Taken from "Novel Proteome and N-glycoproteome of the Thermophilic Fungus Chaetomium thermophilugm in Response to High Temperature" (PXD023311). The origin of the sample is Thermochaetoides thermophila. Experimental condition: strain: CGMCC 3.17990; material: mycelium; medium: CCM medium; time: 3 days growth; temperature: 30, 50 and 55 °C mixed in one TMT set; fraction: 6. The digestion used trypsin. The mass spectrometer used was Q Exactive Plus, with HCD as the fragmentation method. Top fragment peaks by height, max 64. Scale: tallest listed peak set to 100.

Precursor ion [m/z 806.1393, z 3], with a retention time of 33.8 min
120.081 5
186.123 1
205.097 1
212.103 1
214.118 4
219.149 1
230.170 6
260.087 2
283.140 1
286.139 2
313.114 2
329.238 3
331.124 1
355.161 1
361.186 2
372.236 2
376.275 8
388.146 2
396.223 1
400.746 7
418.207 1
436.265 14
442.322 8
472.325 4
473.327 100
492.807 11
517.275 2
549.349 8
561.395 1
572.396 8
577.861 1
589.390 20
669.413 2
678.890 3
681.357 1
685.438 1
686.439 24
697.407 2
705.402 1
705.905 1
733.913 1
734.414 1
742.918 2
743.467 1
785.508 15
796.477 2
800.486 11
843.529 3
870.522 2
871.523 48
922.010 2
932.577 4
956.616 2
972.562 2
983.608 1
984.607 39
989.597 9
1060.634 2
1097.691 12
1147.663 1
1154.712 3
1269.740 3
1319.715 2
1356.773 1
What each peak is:
- imm F, 120.081
- int(VN-28), 186.123
- int(GF), 205.097
- int(PGG), 212.103
- int(VN), 214.118
- cleaved tag, 230.170
- int(GDS), 260.087
- int(PGGA), 283.140
- int(IGD), 286.139
- b(1), 329.238
- int(GDSA), 331.124
- int(FVN), 361.186
- y(1), 376.275
- int(PGGAL), 396.223
- int(GFVN), 418.207
- b(2), 442.322
- y(2), 473.327
- a(3), 561.395
- y(3), 572.396
- b(3), 589.390
- y(4)-17, 669.413
- b(4), 686.439
- b(5), 743.467
- y(5), 785.508
- b(6), 800.486
- a(7), 843.529
- b(7), 871.523
- y(6), 932.577
- a(8), 956.616
- y(7)-17, 972.562
- b(8), 984.607
- y(7), 989.597
- y(8), 1060.634
- b(9), 1097.691
- y(9), 1147.663
- b(10), 1154.712
- b(11), 1269.740
- y(11), 1319.715
- b(12), 1356.773
Hits:
- [TMT6plex]-VIFPGGALIGDSAGFVNVPK[TMT6plex], 0.99
Modifications: a TMT 6/10/11-plex tag on the N-terminus and a TMT 6/10/11-plex tag on K20
Mass error: +1.2 ppm
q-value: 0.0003
Observed mass: 2415.396 Da